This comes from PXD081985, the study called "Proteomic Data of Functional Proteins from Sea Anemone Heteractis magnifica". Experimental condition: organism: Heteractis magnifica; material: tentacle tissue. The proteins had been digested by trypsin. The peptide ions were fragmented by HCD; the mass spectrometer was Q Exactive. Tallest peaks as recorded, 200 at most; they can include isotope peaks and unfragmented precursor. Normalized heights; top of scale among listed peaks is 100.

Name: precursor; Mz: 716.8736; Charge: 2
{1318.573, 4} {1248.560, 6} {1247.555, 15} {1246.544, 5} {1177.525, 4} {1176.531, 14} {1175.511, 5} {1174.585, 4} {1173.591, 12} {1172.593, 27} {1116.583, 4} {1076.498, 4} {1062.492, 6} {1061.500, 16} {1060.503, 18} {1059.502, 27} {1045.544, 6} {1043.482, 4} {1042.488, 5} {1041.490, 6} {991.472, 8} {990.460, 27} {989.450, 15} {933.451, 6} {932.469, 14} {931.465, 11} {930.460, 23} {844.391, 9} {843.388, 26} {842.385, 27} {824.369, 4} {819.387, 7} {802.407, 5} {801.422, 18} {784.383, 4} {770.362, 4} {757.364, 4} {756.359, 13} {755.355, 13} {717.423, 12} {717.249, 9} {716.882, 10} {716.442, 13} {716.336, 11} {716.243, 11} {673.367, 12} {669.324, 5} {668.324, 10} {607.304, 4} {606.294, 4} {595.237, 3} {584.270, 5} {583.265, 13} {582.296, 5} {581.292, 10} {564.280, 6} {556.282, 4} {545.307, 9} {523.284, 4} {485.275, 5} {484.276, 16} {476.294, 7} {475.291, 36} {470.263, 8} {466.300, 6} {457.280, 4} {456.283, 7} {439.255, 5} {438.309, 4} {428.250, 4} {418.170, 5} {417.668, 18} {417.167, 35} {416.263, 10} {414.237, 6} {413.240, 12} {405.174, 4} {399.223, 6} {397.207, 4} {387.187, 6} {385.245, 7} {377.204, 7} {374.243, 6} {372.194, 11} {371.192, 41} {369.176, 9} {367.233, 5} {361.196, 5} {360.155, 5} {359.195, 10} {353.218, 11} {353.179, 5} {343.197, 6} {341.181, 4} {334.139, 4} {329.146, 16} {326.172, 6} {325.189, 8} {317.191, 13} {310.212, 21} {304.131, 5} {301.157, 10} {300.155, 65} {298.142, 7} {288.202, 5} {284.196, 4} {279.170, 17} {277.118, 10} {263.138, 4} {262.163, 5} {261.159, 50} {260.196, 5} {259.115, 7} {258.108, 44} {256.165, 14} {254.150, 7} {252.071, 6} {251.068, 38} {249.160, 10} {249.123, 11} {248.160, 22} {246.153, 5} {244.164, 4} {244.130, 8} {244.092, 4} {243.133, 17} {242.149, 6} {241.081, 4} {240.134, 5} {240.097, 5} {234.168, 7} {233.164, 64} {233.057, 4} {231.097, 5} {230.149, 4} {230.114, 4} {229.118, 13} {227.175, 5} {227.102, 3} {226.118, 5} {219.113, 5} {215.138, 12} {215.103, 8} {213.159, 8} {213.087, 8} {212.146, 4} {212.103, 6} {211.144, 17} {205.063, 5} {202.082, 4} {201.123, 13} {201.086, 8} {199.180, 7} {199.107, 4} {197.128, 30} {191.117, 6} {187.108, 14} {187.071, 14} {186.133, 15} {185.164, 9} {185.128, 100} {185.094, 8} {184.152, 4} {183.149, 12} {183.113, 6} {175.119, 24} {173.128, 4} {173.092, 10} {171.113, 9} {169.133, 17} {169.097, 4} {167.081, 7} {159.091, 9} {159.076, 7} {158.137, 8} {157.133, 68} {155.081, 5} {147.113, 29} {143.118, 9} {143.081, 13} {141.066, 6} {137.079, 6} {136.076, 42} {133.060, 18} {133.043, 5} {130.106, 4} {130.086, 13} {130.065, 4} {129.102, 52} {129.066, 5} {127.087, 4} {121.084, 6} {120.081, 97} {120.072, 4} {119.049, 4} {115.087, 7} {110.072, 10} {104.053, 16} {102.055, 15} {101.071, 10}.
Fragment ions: 101.071 Imm-Q, 102.055 Imm-E, 120.081 Imm-F, 121.084 Imm-F 13C, 175.119 y1, 233.164 a2, 234.168 a2 13C, 242.149 internal VAA, 246.153 y2, 261.159 b2, 262.163 b2 13C, 300.155 internal EVA, 301.157 internal EVA 13C, 317.191 y3, 371.192 internal EVAA, 372.194 internal EVAA 13C, 374.243 b3, 416.263 y4, 545.307 y5, 673.367 y6, 784.383 y7-NH3, 801.422 y7, 930.460 y8, 931.465 y8 13C, 1041.490 y9-H2O, 1042.488 y9-H2O 13C, 1059.502 y9, 1060.503 y9 13C, 1061.500 y9 13C2, 1172.593 y10, 1173.591 y10 13C, 1174.585 y10 13C2
Possible peptides:
  FLLEEQQEVAAR (firm)
Share of listed intensity explained: 27%
Stretches of unproven order: F1-L2